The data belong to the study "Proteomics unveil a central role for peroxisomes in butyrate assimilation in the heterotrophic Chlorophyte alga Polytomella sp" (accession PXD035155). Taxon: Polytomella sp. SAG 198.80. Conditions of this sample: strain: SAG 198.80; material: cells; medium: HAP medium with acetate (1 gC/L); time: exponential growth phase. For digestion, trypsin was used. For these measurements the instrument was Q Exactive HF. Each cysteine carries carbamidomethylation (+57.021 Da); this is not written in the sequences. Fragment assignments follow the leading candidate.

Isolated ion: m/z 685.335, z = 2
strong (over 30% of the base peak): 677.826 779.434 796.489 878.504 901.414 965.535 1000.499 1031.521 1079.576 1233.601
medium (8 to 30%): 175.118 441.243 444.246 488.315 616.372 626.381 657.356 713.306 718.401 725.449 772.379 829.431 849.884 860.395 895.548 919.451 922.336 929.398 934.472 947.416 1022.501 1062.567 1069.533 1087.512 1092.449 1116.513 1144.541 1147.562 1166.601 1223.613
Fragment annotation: {"y5": 657.356, "y6 +D": 772.379, "y7 +E": 901.414, "y8 +V": 1000.499, "y9 +S": 1087.512, "y10 +G": 1144.541, "b7": 713.306, "b8 +F": 860.395, "b9 +S": 947.416, "y9-18": 1069.533, "b9-18": 929.398, "b10-18": 1092.449}
Likeliest peptide: KN[Ammonia-loss]GSVEDFSYLK
Est. probability: 75%